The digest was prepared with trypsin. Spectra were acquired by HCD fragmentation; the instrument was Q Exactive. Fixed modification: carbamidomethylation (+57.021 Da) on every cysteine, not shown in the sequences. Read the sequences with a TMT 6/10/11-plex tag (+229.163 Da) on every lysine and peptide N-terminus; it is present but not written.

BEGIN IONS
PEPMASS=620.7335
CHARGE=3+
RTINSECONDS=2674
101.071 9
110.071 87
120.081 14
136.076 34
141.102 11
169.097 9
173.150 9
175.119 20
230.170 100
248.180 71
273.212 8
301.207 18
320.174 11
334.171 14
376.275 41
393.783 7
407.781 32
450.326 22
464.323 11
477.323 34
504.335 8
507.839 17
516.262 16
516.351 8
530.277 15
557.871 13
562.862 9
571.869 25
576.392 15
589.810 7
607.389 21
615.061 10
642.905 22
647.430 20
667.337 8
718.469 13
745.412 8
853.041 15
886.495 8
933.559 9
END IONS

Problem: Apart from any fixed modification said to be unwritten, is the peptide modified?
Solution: No, nothing to report.

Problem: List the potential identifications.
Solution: KLNISQAAVTK [confident, 99%]

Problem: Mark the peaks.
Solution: imm Q 101.071, intact tag 230.170, y1 376.275, b3 2+ 407.781, b4 2+ 464.323, y2 477.323, b5 2+ 507.839, b6-H2O 2+ 562.862, b6 2+ 571.869, y3 576.392, b7 2+ 607.389, prec-NH3 3+ 615.061, b8 2+ 642.905, y4 647.430, y5 718.469, y7 933.559

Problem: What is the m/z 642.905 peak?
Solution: The signal at m/z 642.905 is annotated b8 2+: the first 8 residues (KLNISQAA), charge 2+.

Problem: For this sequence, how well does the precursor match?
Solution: A theoretical m/z of 620.7344 puts the error at -1.4 ppm.

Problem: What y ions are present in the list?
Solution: y1, y2, y3, y4, y5 and y7.